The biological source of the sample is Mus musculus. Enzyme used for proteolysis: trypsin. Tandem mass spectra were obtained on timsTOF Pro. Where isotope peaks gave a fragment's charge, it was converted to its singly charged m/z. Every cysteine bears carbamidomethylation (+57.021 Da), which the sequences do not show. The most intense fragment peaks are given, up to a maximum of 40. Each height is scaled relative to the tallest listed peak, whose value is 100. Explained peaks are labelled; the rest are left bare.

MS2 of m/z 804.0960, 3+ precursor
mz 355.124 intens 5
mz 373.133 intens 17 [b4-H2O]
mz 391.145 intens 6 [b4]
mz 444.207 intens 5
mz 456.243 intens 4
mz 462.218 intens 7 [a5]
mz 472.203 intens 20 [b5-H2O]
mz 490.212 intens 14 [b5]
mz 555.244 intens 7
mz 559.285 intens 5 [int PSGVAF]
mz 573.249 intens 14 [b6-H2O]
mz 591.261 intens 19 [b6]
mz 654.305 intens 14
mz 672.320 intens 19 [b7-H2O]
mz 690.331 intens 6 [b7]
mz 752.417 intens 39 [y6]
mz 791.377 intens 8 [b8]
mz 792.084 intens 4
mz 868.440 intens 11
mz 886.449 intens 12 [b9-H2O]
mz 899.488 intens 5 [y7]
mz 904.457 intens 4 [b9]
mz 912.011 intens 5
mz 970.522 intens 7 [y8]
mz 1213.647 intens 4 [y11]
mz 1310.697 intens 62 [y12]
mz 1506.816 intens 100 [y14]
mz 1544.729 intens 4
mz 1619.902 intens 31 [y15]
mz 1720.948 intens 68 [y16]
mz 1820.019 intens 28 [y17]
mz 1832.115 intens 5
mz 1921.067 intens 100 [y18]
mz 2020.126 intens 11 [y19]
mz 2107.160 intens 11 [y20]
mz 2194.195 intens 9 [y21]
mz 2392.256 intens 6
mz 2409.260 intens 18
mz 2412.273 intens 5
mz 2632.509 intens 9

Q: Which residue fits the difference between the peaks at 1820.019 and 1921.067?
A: Between the peaks lies a gap of 101.048, matching threonine (T), for which the residue mass is 101.048.

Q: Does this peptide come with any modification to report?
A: None to report.

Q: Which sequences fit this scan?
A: DTSSVTVTLPVPSGVAFPPVFHR 99%

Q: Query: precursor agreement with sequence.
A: With a calculated m/z of 804.0970, the error comes to -1.3 ppm.

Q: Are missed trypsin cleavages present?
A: Zero missed sites.

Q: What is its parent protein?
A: RNA polymerase II-associated protein 1 (Rpap1, Q80TE0), residues 113 to 135.